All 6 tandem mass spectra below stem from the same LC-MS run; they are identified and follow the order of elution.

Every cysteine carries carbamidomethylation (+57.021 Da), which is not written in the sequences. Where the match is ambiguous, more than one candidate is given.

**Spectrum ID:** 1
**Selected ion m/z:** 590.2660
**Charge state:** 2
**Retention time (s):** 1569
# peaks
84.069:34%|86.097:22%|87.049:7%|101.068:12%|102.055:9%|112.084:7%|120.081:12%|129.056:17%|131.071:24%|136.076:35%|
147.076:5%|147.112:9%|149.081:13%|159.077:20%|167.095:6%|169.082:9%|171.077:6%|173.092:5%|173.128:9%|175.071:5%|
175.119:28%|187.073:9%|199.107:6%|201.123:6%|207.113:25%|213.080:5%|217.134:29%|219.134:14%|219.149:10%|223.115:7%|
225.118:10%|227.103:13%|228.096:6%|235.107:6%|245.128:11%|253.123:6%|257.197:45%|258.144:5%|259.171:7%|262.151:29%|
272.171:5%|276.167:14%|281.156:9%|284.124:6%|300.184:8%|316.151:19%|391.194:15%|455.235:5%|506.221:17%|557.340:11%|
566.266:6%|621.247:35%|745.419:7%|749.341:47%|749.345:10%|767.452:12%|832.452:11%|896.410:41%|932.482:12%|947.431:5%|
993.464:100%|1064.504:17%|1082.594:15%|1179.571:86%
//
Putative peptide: DAPFKDDESR (high)
Modified residues: none
Theoretical neutral mass: 1178.5204 Da
Labelled peaks:
E immonium 102.055
F immonium 120.081
a2 159.077
y1 175.119
b2 187.073
y2 262.151
b3 284.124
y3 391.194
y4 506.221
y5 621.247
y6 749.341
y7 896.410
y8 993.464
y9 1064.504

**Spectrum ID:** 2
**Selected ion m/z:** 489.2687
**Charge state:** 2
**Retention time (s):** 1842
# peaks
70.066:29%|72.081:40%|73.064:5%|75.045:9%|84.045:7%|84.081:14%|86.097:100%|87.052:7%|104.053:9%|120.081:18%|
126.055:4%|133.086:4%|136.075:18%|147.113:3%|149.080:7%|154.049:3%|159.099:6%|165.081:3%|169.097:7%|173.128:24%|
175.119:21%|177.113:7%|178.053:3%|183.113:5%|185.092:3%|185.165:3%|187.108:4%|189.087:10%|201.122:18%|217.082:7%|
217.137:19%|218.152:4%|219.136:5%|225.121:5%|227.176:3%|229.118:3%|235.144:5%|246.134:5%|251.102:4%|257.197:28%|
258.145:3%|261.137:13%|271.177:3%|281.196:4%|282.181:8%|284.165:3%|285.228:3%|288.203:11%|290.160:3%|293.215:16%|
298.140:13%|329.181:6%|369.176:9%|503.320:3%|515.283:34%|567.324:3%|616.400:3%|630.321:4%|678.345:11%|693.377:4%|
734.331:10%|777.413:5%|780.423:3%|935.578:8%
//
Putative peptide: ISVYPAEAK (high)
Modified residues: none
Theoretical neutral mass: 976.5229 Da
Labelled peaks:
P immonium 70.066
V immonium 72.081
E-H2O immonium 84.045
K-NH3 immonium 84.081
L/I immonium 86.097
Y immonium 136.075
y1 147.113
int(PA) 169.097
a2 173.128
b2-H2O 183.113
int(SV) 187.108
b2 201.122
y2 218.152
y5^2+ 258.145
b3-H2O 282.181
int(PAE) 298.140
y3-H2O 329.181
int(PAEA) 369.176
y5 515.283
y6 678.345
y7 777.413

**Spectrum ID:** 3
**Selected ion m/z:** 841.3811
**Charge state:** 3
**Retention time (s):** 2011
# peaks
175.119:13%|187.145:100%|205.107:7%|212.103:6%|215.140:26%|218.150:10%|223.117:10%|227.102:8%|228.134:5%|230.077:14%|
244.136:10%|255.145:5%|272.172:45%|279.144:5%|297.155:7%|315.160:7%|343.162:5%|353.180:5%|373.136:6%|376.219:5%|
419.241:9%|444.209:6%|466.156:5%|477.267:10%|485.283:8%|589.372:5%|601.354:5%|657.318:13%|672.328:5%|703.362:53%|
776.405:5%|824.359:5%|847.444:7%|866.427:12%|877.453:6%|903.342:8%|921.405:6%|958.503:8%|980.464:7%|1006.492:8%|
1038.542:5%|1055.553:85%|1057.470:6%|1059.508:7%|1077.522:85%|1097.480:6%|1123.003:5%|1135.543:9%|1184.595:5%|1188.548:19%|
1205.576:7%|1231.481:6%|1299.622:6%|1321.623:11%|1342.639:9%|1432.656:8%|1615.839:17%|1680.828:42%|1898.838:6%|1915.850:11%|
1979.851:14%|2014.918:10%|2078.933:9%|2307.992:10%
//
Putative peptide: TLNDVNM(ox)NDFHQPNYPETSAAK (high)
Modified residues: oxidation on M7
Theoretical neutral mass: 2521.1180 Da
Labelled peaks:
a2 187.145
int(PN) 212.103
b2 215.140
y2 218.150
int(PE) 227.102
int(LN) 228.134
int(ND) 230.077
int(LND) 343.162
y4 376.219
b4 444.209
y5 477.267
b6 657.318
y7 703.362
y8 866.427
y9 980.464
y10-H2O 1059.508
y10 1077.522
y19^2+ 1097.480
y11-NH3 1188.548
y11 1205.576
y12 1342.639
y17-CH4SO 1915.850
y17 1979.851
y18-CH4SO 2014.918
y18 2078.933
y20 2307.992

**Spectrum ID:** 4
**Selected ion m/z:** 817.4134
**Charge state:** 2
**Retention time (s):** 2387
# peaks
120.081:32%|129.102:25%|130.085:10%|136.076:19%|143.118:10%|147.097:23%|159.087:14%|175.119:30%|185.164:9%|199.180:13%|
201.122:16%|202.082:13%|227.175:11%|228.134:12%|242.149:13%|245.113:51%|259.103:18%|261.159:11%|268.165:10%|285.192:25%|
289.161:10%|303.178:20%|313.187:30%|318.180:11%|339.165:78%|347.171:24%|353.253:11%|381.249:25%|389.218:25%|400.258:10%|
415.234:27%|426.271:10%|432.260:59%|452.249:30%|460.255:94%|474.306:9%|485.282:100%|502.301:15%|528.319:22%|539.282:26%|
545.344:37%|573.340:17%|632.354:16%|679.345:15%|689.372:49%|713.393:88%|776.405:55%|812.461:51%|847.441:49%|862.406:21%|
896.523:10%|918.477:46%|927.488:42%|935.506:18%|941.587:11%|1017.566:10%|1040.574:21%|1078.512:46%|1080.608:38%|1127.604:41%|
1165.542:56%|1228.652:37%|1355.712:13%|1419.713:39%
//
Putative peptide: SNGFTSLDVPIAEQR (high)
Modified residues: none
Theoretical neutral mass: 1632.8107 Da
Labelled peaks:
F immonium 120.081
y1 175.119
b2 202.082
b3 259.103
y2 303.178
int(VPIA) 381.249
int(PIAEQ) 539.282
y6 713.393
y7 812.461
y8 927.488
y9 1040.574
y10 1127.604
y11 1228.652

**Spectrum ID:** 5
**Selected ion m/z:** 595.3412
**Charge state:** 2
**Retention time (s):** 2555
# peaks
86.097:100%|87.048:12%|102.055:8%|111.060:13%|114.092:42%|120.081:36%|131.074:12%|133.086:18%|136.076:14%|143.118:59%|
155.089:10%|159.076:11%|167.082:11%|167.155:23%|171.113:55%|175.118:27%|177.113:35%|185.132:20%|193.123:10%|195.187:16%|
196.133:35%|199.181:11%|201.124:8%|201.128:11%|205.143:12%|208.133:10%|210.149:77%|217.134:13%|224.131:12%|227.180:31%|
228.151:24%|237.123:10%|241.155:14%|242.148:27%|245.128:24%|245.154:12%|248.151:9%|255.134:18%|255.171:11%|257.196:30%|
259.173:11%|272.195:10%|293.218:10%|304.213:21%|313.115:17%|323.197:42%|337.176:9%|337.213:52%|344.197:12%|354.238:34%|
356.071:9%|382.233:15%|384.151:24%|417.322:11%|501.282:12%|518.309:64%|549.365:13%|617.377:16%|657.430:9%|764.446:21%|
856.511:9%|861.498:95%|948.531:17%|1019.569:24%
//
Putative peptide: AVASPFVPFVR (high)
Modified residues: none
Theoretical neutral mass: 1188.6655 Da
Labelled peaks:
F immonium 120.081
a2 143.118
b2 171.113
y1 175.118
b3 242.148
int(PFV) 344.197
y4-NH3 501.282
y4 518.309
y5 617.377
y6 764.446
y7 861.498
y8 948.531
y9 1019.569

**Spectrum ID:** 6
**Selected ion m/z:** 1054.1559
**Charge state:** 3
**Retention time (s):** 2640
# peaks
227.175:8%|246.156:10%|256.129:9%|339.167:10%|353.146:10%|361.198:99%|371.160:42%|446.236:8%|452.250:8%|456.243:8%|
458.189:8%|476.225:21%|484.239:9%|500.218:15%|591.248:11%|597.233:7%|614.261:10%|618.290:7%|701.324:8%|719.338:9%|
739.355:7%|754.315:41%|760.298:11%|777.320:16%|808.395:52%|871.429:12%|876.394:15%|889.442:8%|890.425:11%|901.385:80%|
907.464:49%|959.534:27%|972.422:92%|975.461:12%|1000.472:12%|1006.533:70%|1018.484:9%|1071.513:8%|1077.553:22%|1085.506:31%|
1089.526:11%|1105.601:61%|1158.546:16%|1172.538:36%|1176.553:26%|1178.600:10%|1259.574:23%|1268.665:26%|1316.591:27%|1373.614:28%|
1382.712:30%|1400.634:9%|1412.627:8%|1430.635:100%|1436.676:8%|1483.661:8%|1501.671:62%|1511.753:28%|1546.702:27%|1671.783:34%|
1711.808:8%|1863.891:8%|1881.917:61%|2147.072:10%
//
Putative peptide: GAPSSFATGLEASPASDIAGGGSSLAFYDDWR (high)
Modified residues: none
Theoretical neutral mass: 3159.4421 Da
Labelled peaks:
int(APS) 256.129
y2 361.198
y3 476.225
int(PASDI) 484.239
y4 591.248
b7 618.290
b8-H2O 701.324
b8 719.338
y5 754.315
b10-H2O 871.429
b10 889.442
y6 901.385
y7 972.422
b11-H2O 1000.472
b11 1018.484
b12-H2O 1071.513
y8 1085.506
b12 1089.526
b13-H2O 1158.546
y9 1172.538
b13 1176.553
y10 1259.574
y11 1316.591
y12 1373.614
y13-H2O 1412.627
y13 1430.635
y14-H2O 1483.661
y14 1501.671
b17 1546.702
Likely interfering peptide: ILPLCENYVVVSQFAEAR, 2+, precursor 1054.55. Ions: b2 227.175, y2 246.156, y4 446.236, y7 808.395, y8 907.464, y9 1006.533, y10 1105.601, y11 1268.665, y12 1382.712, y13 1511.753, y14 1671.783, y16 1881.917

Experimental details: Protonema extracts; anti-GFP (GFP-Trap) immunoprecipitation of Citrine-tagged AARE; SDS-PAGE band excision or on-bead trypsin digestion, C18 StageTips; nanoLC-MS/MS on Orbitrap Q Exactive Plus; Mascot and MaxQuant label-free quantification. Conditions of this sample: organism: Physcomitrella patens. Cleaved with trypsin.